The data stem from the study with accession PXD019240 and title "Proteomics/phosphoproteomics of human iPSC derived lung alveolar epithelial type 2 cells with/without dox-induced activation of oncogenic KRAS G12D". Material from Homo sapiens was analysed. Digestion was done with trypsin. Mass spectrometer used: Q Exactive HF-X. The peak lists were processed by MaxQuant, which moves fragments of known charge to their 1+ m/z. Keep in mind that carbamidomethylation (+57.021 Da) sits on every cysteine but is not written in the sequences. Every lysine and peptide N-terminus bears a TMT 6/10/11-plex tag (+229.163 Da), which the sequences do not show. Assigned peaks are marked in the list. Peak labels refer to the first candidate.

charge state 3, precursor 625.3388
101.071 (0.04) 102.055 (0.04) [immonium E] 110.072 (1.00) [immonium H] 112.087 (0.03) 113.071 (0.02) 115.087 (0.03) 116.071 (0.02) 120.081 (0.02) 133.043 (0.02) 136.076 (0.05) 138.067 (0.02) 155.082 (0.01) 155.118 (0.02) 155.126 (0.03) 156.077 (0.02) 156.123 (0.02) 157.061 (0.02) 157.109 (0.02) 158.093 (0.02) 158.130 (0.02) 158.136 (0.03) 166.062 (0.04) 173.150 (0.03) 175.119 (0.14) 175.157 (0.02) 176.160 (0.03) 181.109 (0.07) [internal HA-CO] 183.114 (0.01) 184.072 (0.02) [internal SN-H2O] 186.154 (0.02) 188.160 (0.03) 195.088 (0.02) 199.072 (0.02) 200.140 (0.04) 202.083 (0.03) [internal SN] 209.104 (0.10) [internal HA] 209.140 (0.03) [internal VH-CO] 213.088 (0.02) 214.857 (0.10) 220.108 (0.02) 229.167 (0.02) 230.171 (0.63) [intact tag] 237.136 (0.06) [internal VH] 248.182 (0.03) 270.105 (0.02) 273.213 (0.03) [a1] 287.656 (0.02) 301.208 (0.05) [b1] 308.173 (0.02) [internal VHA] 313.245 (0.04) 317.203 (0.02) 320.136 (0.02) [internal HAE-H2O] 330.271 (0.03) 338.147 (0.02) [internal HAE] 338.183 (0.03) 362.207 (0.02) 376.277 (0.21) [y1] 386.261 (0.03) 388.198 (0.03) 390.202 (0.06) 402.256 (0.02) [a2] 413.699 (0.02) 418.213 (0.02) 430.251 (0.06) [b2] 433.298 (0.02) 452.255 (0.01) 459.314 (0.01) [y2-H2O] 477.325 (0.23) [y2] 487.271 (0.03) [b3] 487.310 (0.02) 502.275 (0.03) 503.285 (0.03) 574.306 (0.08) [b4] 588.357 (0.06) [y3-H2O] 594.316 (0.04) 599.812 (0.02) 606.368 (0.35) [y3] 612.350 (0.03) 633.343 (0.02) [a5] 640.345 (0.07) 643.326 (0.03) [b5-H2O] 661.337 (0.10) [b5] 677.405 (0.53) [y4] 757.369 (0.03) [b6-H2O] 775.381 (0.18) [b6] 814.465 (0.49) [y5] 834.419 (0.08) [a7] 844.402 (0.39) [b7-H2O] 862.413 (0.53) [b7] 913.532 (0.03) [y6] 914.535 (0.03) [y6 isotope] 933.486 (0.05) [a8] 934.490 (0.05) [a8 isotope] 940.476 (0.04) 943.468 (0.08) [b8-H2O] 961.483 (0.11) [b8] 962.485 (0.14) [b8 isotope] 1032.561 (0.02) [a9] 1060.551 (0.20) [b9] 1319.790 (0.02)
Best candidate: AEGSSNSVVHAETK, probability 99%
Formula: C73[13C]8H134N20[15N]2O28
Precursor error: -0.1 ppm
Cleavages seen: 13 of 13
From protein: Cyclin-dependent kinase 12 (CDK12, Q9NYV4)
Residues: 1423-1436
Protein's organism: Homo sapiens
Residues whose order the peaks leave open: none